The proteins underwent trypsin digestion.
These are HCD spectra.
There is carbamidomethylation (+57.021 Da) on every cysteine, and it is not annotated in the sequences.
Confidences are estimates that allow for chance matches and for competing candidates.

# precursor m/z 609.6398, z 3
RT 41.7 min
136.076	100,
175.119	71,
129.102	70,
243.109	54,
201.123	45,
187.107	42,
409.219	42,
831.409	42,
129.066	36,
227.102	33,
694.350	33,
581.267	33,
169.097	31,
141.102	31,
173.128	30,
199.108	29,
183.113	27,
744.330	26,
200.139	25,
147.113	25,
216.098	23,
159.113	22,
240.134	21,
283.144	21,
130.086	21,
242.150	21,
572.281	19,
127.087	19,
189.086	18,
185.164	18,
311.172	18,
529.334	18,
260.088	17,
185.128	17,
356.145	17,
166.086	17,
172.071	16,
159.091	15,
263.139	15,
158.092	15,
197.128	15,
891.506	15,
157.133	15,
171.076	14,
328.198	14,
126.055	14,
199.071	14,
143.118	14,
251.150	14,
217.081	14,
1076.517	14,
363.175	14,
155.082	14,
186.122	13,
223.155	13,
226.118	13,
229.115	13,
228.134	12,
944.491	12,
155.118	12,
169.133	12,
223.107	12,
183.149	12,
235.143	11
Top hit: AGNIAPEETLHIGDSFR 0.99
PTMs: none; Molecular formula: C79H123N23O27; Calculated monoisotopic mass: 1825.8959 Da; Precursor error: +0.9 ppm; Share of listed intensity explained: 25%; Neutral mass: 1825.898 Da; Order not shown by the fragments: A1-G2, I4-T9, G13-D14, S15-F16
Assigned peaks:
175.119	y1
243.109	b3
409.219	y3
831.409	y7
129.066	b2
694.350	y6
581.267	y5
260.088	internal-GDS
356.145	internal-PEE
158.092	y1-NH3
944.491	y8